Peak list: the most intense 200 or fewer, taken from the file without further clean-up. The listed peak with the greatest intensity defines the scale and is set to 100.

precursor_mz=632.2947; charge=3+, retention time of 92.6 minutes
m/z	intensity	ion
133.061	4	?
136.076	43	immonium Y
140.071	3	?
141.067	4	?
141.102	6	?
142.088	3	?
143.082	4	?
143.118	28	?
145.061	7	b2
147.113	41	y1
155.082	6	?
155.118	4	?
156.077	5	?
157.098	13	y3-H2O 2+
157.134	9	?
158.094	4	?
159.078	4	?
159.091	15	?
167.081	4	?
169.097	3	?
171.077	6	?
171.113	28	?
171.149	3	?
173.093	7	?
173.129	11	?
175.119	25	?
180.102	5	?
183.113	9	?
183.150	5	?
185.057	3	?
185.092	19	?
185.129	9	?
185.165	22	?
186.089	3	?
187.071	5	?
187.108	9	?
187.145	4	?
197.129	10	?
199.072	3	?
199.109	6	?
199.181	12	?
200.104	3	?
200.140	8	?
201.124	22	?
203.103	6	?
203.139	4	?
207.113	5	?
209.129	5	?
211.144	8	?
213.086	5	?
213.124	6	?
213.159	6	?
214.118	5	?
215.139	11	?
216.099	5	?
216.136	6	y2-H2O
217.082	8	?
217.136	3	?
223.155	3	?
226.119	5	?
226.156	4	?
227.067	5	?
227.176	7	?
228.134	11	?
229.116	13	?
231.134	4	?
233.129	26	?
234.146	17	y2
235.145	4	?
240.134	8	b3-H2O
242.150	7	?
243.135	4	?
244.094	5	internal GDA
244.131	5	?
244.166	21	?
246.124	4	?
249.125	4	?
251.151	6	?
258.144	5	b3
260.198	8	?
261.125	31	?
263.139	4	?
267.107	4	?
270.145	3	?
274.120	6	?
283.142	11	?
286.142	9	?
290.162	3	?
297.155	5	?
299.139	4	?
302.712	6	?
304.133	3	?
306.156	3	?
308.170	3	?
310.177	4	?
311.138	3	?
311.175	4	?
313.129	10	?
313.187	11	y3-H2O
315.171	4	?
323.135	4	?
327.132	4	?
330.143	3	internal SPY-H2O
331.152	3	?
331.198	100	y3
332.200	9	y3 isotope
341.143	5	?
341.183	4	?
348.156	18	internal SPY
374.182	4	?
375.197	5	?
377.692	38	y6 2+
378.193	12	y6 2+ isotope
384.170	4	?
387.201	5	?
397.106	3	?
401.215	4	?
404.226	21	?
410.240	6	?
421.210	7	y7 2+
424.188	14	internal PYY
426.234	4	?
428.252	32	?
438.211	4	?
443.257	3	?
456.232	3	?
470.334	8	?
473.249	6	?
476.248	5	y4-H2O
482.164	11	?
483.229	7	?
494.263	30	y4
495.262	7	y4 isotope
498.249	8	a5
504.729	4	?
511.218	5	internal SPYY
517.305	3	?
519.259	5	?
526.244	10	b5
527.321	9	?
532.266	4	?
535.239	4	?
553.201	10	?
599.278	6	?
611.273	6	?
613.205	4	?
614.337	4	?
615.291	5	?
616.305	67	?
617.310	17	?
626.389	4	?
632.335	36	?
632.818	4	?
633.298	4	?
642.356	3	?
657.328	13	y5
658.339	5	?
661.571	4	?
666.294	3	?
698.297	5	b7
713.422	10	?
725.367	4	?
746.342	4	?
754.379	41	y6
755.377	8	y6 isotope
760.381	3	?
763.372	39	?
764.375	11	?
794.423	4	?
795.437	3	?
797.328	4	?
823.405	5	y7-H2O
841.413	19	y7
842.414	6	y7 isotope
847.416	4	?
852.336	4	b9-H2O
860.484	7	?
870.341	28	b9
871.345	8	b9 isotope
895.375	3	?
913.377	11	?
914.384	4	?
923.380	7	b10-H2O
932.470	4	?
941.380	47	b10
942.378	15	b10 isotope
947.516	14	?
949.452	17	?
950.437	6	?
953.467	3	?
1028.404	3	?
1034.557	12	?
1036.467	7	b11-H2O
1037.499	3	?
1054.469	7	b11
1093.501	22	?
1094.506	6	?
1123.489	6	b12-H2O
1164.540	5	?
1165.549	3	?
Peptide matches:
- GSLMHGDGDALSPYYPSK [almost certain]
Modified residues: none
Elemental formula: C83H123N21O28S
Theoretical neutral mass: 1893.8567 Da
Precursor error: +2.9 ppm
Share of listed intensity explained: 34%
Species: Caenorhabditis elegans
Apparently also in the isolation window: VAGSWFPDTQR (2+), giving b2 171.113, y1 175.119, b3 228.134, y3 404.226, y5 616.305, y6 763.372, y7 949.452, y10 1164.540

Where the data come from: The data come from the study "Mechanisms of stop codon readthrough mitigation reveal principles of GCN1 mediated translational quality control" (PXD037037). Organisms in this study: Caenorhabditis elegans and Homo sapiens. Proteins were digested with trypsin. The instrument in this experiment was Q Exactive HF; ions were fragmented by HCD.